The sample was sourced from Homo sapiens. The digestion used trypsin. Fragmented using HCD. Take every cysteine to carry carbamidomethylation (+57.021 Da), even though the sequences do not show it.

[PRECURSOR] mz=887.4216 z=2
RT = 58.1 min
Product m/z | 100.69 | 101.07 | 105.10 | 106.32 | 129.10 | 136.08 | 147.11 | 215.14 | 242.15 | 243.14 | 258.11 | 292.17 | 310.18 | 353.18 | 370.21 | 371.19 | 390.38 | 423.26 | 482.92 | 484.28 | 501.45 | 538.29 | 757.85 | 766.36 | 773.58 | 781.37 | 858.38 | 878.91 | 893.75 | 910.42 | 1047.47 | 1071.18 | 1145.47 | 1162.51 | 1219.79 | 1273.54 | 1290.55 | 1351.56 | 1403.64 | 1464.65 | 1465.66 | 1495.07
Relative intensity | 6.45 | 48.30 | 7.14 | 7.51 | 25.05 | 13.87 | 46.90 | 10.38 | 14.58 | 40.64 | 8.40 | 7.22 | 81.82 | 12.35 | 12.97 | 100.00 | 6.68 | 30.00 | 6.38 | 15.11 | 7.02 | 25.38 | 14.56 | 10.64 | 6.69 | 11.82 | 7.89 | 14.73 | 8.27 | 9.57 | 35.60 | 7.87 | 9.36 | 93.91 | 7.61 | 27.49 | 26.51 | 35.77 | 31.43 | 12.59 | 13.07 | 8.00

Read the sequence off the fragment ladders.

The precursor, m/z 887.4216 with charge state 2+, has neutral mass 1772.829 Da.

Reading from the C-terminal end, the y series starts at water plus a proton (19.018):
y1 147.11: +128.09 = K
y2 310.18: +163.07 = Y
y3 423.26: +113.08 = L/I
y4 538.29: +115.03 = D
y6 781.37: +243.08 = possibly D + Q, or E + N (order not shown)
y7 910.42: +129.05 = E
y8 1047.47: +137.05 = H
y9 1162.51: +115.04 = maybe D
y11 1403.64: +241.13 = possibly L/I + Q (order not shown)
Final y -> MH+: 370.20 = a gap, left open

b ions, from the N-terminus, starting at a proton (1.007):
b2 243.14: +242.13 = possibly E + L/I, or K + N (order not shown)
b3 371.19: +128.05 = Q
b4 484.28: +113.09 = L/I
b? 1351.56: +867.28 = a gap, left open
b? 1464.65: +113.09 = L/I
Remaining mass between the last b ion and MH+ - H2O: 291.18 = possibly K + Y (order not shown)

b 484.28 plus y 1162.51 differs from the neutral mass plus two protons by 128.05 = Q

Combined: <242.13>QLQ<115.04>HE<243.08>DLYK. These steps give only the mass of each gap. Leu and Ile weigh the same, so both are written L.

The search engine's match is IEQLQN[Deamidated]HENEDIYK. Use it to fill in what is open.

Gap 242.13 -> IE (242.127)
Gap 115.04 -> N[Deamidated] (115.027)
Gap 243.08 -> NE (243.086)
Calculated mass 1772.822 Da; observed 1772.829 Da.

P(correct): 99%
Labelled peaks: imm(Q) (101.07), y1-H2O (129.10), imm(Y) (136.08), y1 (147.11), a2 (215.14), int QL (242.15), b2 (243.14), int EQ (258.11), y2-H2O (292.17), y2 (310.18), b3-H2O (353.18), int QLQ (370.21), b3 (371.19), y3 (423.26), b4 (484.28), y4 (538.29), y12-NH3(2+) (757.85), y12(2+) (766.36), y6 (781.37), precursor-NH3(2+) (878.91), y7 (910.42), y8 (1047.47), y9-NH3 (1145.47), y9 (1162.51), y10-NH3 (1273.54), y10 (1290.55), b11 (1351.56), y11 (1403.64), b12 (1464.65), b12 M+1 (1465.66)